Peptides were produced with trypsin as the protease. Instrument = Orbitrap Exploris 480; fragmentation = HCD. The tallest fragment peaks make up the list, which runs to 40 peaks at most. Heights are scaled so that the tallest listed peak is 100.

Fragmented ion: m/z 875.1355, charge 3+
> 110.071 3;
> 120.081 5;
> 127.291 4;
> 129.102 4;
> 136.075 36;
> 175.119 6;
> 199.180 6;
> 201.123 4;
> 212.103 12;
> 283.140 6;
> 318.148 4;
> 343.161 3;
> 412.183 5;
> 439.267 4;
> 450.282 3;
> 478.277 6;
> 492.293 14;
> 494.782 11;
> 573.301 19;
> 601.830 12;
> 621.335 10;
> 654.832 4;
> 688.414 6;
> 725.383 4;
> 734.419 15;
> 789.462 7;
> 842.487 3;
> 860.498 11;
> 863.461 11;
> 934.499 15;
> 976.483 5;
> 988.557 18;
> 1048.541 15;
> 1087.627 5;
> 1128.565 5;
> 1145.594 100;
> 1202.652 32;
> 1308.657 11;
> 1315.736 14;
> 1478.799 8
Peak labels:
* 175.119 = y1
* 492.293 = y4
* 621.335 = y5
* 734.419 = y6
* 863.461 = y7
* 934.499 = y8
* 1048.541 = y9
* 1145.594 = y10
* 573.301 = y10++
* 1308.657 = y11
* 654.832 = y11++
* 478.277 = b4
* 688.414 = b6
* 789.462 = b7
* 860.498 = b8
* 988.557 = b9
* 494.782 = b9++
* 1087.627 = b10
* 1202.652 = b11
* 601.830 = b11++
* 1315.736 = b12
* 1478.799 = b13
* 1128.565 = y10-NH3
* 842.487 = b8-H2O
* 199.180 = a2
* 450.282 = a4
* 212.103 = internal-PN
* 283.140 = internal-PNA
* 343.161 = internal-QVD
* 412.183 = internal-PNAE
* 110.071 = imm. H
* 120.081 = imm. F
* 136.075 = imm. Y
Putative peptide: LINHPLTAQVDLYPNAELEGFLR
ID confidence: 99%
Alternative assignments: nothing close
Modified residues: none; Elemental formula: C120H187N31O35; Monoisotopic mass: 2622.3806 Da; Mass error: +1.6 ppm; Matched intensity: 94%; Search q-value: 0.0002